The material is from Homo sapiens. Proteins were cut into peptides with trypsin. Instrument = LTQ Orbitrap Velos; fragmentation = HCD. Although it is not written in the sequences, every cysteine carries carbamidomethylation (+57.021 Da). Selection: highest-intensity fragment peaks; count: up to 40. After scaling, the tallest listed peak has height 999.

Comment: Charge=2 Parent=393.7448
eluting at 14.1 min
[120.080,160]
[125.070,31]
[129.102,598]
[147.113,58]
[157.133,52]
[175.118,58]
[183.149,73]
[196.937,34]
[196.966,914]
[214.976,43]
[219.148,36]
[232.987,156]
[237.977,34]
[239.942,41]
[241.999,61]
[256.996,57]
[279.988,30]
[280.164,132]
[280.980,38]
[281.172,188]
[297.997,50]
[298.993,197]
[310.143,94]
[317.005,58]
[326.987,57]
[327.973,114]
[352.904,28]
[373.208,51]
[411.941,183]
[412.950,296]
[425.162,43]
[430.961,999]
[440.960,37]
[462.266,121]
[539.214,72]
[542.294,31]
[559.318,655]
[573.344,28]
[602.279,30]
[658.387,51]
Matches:
* KVPTVSR (0.95)
Formula: C34H63N11O10 | Cleavages seen: 4 of 6 | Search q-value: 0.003 | From protein: Vesicle-trafficking protein SEC22b (SEC22B, O75396)
Annotation: 175.118 is y1 +R, 462.266 is y4 +TVS, 559.318 is y5 +P, 280.164 is y5 2+, 658.387 is y6 +V, 542.294 is y5-NH3